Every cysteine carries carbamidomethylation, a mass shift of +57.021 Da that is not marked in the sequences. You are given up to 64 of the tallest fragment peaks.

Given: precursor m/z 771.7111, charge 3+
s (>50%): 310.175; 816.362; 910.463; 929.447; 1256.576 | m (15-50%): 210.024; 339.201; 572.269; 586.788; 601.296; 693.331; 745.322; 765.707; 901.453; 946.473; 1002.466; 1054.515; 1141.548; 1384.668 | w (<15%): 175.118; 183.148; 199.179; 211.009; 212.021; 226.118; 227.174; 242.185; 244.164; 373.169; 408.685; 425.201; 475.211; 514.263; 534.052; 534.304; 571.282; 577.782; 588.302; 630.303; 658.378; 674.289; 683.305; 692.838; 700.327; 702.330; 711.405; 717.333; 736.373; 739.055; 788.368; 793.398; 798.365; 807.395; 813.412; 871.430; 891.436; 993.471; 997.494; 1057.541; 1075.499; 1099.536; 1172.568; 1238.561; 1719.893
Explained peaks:
310.175: y2
425.201: y3
572.269: y4
700.327: y5
813.412: y6
910.463: y7
997.494: y8
1054.515: y9
1141.548: y10
571.282: y10^2
1256.576: y11
1384.668: y12
692.838: y12^2
514.263: b4
674.289: b5
745.322: b6
373.169: b6^2
816.362: b7
408.685: b7^2
929.447: b8
1057.541: b9
1172.568: b10
586.788: b10^2
630.303: b11^2
702.330: b13^2
807.395: b15^2
871.430: b16^2
1002.466: b18^2
683.305: y5-NH3
1238.561: y11-H2O
577.782: b10-H2O^2
693.331: b13-H2O^2
993.471: b18-H2O^2
1075.499: b19-NH3^2
717.333: a6
788.368: a7
901.453: a8
765.707: parent-H2O^3
242.185: internal LK
339.201: internal PLQ
601.296: internal PLQFD
Proposed peptide: ERDICAALKDSGSPLQFDYK
Confidence: very strong, 99%
Formula: C100H157N27O34S; Precursor error: +0.3 ppm; Intensity explained: 80%; Cleavages seen: 15 of 19; Species: Mus musculus; Measured neutral mass: 2312.111 Da; Order not shown by the fragments: E1-I4, Y19-K20

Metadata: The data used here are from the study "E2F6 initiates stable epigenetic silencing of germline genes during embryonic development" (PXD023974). organism=Mus musculus. Measurements were performed with Q Exactive Plus as the instrument.